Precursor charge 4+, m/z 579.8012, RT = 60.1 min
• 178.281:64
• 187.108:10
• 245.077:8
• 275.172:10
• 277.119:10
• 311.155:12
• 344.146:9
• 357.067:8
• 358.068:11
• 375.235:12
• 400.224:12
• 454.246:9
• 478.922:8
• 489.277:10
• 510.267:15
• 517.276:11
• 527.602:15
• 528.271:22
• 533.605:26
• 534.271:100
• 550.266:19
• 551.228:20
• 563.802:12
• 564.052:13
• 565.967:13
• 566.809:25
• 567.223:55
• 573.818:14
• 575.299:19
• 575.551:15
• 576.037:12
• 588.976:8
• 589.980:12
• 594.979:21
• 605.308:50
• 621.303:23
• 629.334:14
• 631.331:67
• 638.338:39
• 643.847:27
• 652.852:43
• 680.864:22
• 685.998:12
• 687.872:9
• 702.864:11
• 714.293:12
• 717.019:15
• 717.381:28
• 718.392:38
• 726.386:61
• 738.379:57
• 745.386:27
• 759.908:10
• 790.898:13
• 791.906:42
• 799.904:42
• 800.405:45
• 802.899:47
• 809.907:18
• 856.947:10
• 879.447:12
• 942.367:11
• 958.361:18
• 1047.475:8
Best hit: HTIIPDRIEAGTFM(+15.99)IAGAAMGK
Conf.: 90%
Next best: none
Calculated monoisotopic mass: 2315.1766 Da | Organism: Bacillus subtilis | Precursor neutral mass: 2315.176 Da
Interpreted peaks: 534.271 (y6), 726.386 (b13^2+), 605.308 (y7), 800.405 (b14^2+ M+1), 652.852 (b12^2+), 799.904 (b14^2+), 718.392 (y8), 717.381 (b13-H2O^2+), 643.847 (b12-H2O^2+), 533.605 (b14^3+), 621.303 (y13^2+), 594.979 (b16^3+), 575.299 (precursor-H2O^4+), 575.551 (precursor-H2O^4+ M+1), 573.818 (b10^2+), 564.052 (precursor-CH4SO^4+ M+1), 790.898 (b14-H2O^2+), 563.802 (precursor-CH4SO^4+), 187.108 (y2-NH3)

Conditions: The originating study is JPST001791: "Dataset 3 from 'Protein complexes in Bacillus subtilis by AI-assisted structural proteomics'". Taxonomy: Bacillus subtilis subsp. subtilis str. 168. Sample details: strain: 168; material: cells, soluble proteome; treatment: in-cell crosslinking with DSSO; extract: crosslinked peptides enriched by cation exchange and size exclusion chromatography. Proteolysis was carried out with trypsin. The peptides were measured on Orbitrap Fusion Lumos.